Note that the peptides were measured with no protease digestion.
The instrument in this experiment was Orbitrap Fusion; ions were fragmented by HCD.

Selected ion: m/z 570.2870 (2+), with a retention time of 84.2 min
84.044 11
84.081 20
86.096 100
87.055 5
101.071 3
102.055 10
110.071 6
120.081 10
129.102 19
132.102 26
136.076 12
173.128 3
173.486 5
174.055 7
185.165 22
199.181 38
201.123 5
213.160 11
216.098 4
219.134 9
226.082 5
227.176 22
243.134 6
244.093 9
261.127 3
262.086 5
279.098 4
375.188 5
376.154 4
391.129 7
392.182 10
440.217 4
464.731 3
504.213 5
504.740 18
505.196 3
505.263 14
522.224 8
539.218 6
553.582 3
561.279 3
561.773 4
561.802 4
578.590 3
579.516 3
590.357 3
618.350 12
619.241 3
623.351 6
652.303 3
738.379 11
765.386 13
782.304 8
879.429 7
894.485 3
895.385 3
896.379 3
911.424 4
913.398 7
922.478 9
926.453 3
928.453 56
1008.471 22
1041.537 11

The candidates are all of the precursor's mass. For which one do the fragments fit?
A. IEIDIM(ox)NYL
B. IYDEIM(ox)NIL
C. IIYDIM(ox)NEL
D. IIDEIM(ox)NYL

Candidate C. Totals of matched b and y ions: 3 for A, 4 for B, 10 for C and 4 for D.

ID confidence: high, 99%
Annotation: 132.102 (y1), 375.188 (y3), 522.224 (y4), 913.398 (y7), 227.176 (b2), 505.263 (b4), 618.350 (b5), 765.386 (b6), 879.429 (b7), 1008.471 (b8), 243.134 (y2-H2O), 504.213 (y4-H2O), 505.196 (y4-NH3), 895.385 (y7-H2O), 896.379 (y7-NH3), 199.181 (a2), 590.357 (a5), 561.279 (parent-H2O++), 561.773 (parent-NH3++), 216.098 (internal-NE-CO), 226.082 (internal-NE-H2O), 244.093 (internal-NE), 261.127 (internal-IM(ox)), 262.086 (internal-M(ox)N), 279.098 (internal-YD), 376.154 (internal-DIM(ox)), 391.129 (internal-M(ox)NE), 392.182 (internal-IYD), 539.218 (internal-YDIM(ox)), 84.044 (Imm-E-H2O), 86.096 (Imm-L/I), 87.055 (Imm-N), 102.055 (Imm-E), 136.076 (Imm-Y)